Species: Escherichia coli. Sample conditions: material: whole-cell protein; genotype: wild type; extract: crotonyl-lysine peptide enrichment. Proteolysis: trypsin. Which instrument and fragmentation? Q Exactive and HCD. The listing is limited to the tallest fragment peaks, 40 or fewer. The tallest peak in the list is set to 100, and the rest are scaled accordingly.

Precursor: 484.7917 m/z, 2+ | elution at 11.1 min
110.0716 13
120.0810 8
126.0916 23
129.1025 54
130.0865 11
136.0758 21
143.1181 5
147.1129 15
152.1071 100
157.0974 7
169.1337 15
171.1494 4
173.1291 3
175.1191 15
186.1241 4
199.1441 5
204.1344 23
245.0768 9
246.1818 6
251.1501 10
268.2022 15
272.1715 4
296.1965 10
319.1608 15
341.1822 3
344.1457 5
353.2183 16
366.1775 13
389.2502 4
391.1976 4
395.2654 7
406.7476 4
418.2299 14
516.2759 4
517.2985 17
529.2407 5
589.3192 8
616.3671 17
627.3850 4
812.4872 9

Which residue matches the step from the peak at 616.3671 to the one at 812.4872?
The distance between the peaks is 196.1201, which fits the residue mass of lysine (K) with crotonylation, 196.1212.

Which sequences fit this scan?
{"GVK[+68.0262]VVVDGK": "confident"}

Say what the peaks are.
a2	129.1025
y1-NH3	130.0865
y1	147.1129
b2	157.0974
y2-H2O	186.1241
y2	204.1344
y3	319.1608
b3	353.2183
int. VK[+68.0262]V	395.2654
y7++	406.7476
y4	418.2299
y5	517.2985
y6	616.3671
y7	812.4872

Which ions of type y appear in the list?
y1, y2, y3, y4, y5, y6 and y7.

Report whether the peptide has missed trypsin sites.
No, none.

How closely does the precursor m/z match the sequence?
Theoretical m/z 484.7924; mass error -1.4 ppm.